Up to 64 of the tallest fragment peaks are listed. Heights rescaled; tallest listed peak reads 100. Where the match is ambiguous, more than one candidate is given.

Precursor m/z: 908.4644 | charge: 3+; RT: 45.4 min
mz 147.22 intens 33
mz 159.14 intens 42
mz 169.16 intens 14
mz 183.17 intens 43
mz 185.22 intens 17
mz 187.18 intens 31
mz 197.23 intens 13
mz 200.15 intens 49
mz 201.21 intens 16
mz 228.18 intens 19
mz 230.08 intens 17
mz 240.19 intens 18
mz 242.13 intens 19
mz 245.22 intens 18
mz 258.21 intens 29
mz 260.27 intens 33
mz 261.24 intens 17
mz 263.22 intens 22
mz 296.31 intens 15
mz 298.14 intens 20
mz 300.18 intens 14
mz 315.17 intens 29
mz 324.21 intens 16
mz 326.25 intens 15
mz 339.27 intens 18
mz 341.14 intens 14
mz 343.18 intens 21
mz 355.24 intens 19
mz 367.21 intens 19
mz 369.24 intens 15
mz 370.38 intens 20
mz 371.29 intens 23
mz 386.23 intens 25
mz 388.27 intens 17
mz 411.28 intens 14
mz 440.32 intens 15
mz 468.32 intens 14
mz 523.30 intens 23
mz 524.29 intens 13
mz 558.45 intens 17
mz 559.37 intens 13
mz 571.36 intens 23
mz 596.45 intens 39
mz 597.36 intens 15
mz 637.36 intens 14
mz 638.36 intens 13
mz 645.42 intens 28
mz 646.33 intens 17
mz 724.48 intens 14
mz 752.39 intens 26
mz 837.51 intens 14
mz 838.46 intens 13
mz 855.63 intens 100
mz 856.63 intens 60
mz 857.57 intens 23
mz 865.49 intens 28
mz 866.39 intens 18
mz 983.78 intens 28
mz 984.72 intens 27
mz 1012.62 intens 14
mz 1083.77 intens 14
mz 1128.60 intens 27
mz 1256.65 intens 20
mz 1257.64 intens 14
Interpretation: AQWHNDIFDEAGEQVKPISGLQLK (very strong)
Mods: none
Error: -0.0 ppm
Explained intensity: 44%
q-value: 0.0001
Protein match: Sex-regulated protein janus-A (100576467, A0A7M7G9V0)
Position in protein: 76-99
Ions assigned: y1 = 147.22 | y2 = 260.27 | y3 = 388.27 | y5 = 558.45 | y6 = 645.42 | y8 = 855.63 | b2 = 200.15 | b3 = 386.23 | b4 = 523.30 | b5 = 637.36 | b6 = 752.39 | b7 = 865.49 | b8 = 1012.62 | b10 = 1256.65 | b19^2+ = 1083.77 | y3-17 = 371.29 | b2-17 = 183.17 | b3-17 = 369.24 | a7 or y8-18 = 837.51 | y9 or b17^2+ = 983.78 | W immonium = 159.14 | b7 M+1 = 866.39 | b10 M+1 = 1257.64

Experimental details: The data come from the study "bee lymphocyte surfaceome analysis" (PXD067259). Taxonomy: Apis mellifera. Conditions of this sample: material: hemocytes; extract: cell-surface tryptic shaving peptides. The peptides result from digestion with trypsin. The instrument was Orbitrap Exploris 240, and the fragmentation method was HCD. Fragment m/z values are accurate only to about 0.5.